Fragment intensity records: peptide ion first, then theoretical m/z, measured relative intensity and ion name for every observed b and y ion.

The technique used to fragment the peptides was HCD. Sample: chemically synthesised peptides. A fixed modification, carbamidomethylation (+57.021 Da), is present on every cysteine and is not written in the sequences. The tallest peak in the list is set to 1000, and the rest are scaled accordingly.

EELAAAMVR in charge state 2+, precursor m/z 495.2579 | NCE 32
547.30=1000(y5) 618.34=997(y6)
476.26=665(y4) 731.42=546(y7)
259.09=497(b2) 175.12=285(y1)
405.23=222(y3) 274.19=99(y2)
372.18=94(b3) 860.47=28(y8)
443.21=18(b4) 309.67=16(y6^2)
366.22=15(y7^2) 274.15=8(y5^2)
514.25=7(b5) 238.64=1(y4^2)
585.29=1(b6)

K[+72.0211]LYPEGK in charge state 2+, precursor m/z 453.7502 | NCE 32
147.11=1000(y1) 430.23=396(y4)
593.29=285(y5) 204.13=220(y2)
706.38=213(y6) 314.21=181(b2)
477.27=117(b3) 333.18=45(y3)
703.37=40(b5)

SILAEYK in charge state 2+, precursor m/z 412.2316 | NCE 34
623.34=1000(y5) 201.12=295(b2)
147.11=212(y1) 310.18=105(y2)
312.17=29(y5^2) 736.42=21(y6)
510.26=13(y4)

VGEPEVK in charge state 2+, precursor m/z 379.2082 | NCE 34
246.18=1000(y2) 472.28=748(y4)
147.11=570(y1) 375.22=145(y3)
236.64=74(y4^2) 383.19=21(b4)
157.10=19(b2) 286.14=12(b3)
611.30=7(b6) 512.24=7(b5)